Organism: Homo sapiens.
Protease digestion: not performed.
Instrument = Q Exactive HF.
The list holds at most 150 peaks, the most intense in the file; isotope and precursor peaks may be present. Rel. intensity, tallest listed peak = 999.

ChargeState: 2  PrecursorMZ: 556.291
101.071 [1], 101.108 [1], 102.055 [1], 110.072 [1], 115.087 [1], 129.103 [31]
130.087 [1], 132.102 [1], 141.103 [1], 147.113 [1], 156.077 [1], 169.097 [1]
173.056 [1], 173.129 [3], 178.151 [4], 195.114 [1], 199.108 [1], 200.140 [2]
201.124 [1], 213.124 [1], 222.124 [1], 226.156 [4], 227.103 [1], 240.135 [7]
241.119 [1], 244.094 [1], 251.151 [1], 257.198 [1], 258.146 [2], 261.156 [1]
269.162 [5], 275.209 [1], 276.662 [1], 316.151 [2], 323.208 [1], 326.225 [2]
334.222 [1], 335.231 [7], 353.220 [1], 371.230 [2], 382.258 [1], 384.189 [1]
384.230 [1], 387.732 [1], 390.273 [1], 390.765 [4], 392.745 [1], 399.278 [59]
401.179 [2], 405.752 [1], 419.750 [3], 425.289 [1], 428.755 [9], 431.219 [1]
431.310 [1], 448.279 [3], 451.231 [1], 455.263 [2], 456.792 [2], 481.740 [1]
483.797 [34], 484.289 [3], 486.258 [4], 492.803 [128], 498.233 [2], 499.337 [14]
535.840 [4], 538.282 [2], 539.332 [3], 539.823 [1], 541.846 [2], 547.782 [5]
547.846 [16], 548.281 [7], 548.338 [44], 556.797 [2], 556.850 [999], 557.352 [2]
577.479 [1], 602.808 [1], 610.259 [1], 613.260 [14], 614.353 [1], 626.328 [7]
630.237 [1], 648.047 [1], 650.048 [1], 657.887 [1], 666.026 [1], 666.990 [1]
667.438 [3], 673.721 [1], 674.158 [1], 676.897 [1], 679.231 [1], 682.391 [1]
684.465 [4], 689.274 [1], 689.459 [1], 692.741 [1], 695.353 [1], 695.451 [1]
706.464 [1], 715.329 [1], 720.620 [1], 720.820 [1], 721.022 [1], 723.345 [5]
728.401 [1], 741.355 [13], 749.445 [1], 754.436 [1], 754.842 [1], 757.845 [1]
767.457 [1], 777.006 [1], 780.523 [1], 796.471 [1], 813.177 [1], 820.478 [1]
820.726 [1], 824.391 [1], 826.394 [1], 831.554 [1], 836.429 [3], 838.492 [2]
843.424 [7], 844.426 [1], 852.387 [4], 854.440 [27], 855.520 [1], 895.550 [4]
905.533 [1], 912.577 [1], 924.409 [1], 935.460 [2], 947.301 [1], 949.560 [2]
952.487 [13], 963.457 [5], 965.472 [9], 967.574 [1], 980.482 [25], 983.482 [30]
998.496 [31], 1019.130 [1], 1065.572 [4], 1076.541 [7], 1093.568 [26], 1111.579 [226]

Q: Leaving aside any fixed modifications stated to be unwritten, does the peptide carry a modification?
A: No modifications to list.

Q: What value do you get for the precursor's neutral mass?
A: Mass (neutral) 1110.567 Da, computed as (m/z − 1.00728) × 2.

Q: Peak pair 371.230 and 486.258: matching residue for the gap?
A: The interval measures 115.028 and matches aspartate (D), residue mass 115.027.

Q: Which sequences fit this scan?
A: KEIDKNDHL (99%)

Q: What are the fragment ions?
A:
101.108,a1
102.055,imm E
110.072,imm H
132.102,y1
240.135,b2-18
241.119,b2-17
251.151,y2-18
258.146,b2
269.162,y2
353.220,b3-18
371.230,b3
384.189,y3
481.740,b8-18(2+)
486.258,b4
498.233,y4
547.782,p-17(2+)
614.353,b5
626.328,y5
723.345,y6-18
728.401,b6
741.355,y6
826.394,b7-17
836.429,y7-18
843.424,b7
844.426,b7 M+1
854.440,y7
952.487,a8
963.457,b8-17
965.472,y8-18
980.482,b8
983.482,y8
1111.579,p

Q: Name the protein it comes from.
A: Melanoma-associated antigen D2 (MAGED2, Q9UNF1), residues 337 to 345.